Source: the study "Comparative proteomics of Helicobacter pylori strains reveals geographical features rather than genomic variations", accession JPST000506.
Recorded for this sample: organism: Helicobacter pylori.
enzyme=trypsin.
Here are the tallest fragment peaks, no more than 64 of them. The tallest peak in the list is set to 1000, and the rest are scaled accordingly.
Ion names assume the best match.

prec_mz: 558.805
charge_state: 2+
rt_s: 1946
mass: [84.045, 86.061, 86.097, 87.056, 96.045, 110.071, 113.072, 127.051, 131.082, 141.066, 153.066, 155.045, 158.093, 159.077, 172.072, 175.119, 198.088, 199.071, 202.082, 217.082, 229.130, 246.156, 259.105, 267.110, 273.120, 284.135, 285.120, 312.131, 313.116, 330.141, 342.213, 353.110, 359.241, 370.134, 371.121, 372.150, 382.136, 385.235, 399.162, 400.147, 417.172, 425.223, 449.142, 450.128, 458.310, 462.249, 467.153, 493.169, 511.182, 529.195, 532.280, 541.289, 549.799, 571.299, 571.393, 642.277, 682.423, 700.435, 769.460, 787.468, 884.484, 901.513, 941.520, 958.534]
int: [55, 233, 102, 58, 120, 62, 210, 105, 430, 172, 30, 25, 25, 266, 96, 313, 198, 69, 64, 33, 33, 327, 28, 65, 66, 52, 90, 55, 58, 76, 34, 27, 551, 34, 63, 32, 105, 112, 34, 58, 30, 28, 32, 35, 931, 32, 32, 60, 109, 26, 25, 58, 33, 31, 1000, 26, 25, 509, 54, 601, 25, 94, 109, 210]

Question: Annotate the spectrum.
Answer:
175.119	y(1)
246.156	y(2)
359.241	y(3)
458.310	y(4)
571.393	y(5)
700.435	y(6)
787.468	y(7)
901.513	y(8)
958.534	y(9)
159.077	b(2)
330.141	b(4)
417.172	b(5)
158.093	y(1)-NH3
229.130	y(2)-NH3
342.213	y(3)-NH3
682.423	y(6)-H2O
769.460	y(7)-H2O
385.235	y(7)-H2O^2
884.484	y(8)-NH3
141.066	b(2)-H2O
198.088	b(3)-H2O
312.131	b(4)-H2O
313.116	b(4)-NH3
399.162	b(5)-H2O
400.147	b(5)-NH3
529.195	b(6)-NH3
642.277	b(7)-NH3
131.082	a(2)
549.799	parent-H2O^2
172.072	int(GN)
199.071	int(SE-H2O)
202.082	int(NS)
217.082	int(SE)
259.105	int(GNS)
273.120	int(TGN)
84.045	immonium E-H2O
86.097	immonium L/I
87.056	immonium N

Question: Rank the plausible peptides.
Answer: GTGNSEIVLAR
Assignment confidence: 99%

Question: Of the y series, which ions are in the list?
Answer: y1, y2, y3, y4, y5, y6, y7, y8 and y9.